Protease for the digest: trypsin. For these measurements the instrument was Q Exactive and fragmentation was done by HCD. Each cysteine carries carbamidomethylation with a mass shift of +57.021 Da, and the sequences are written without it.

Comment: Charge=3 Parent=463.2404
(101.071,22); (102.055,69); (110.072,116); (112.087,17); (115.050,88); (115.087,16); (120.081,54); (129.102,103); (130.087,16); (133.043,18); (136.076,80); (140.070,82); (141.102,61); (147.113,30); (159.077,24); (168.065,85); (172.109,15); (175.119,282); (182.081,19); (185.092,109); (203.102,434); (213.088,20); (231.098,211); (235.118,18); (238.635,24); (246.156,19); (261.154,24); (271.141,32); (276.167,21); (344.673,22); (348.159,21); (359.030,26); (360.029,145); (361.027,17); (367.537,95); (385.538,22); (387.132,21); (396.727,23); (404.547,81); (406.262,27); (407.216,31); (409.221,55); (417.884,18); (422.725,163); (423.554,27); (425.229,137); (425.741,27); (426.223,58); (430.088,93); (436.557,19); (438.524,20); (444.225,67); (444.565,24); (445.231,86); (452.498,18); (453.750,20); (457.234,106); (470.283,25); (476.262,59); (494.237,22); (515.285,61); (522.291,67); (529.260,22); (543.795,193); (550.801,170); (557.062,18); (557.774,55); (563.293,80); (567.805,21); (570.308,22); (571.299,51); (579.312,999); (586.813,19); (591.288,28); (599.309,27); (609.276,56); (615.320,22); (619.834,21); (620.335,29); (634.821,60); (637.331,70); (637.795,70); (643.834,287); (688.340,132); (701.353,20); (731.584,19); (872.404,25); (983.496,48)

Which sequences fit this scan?
TEAK(+114.04)RPPGFDR, probability 0.99

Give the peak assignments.
102.055 → Imm-E
112.087 → Imm-R-17
120.081 → Imm-F
175.119 → y1
203.102 → a2
213.088 → b2-18
231.098 → b2
344.673 → y6^2
422.725 → y7^2
457.234 → prec-18^3
470.283 → int. AK(+114.04)R
494.237 → y4
543.795 → y8^2
570.308 → y9-18^2
579.312 → y9^2
591.288 → y5
643.834 → y10^2
688.340 → y6

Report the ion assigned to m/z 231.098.
That's b2 at m/z 231.098, in other words the first 2 residues (TE), charge 1+.

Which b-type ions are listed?
b2.

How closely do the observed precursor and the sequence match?
The error is -0.7 ppm, given a calculated m/z of 463.2407.

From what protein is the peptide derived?
Dolichyl-diphosphooligosaccharide--protein glycosyltransferase subunit STT3A (Stt3a, P46978), residues 652 to 662.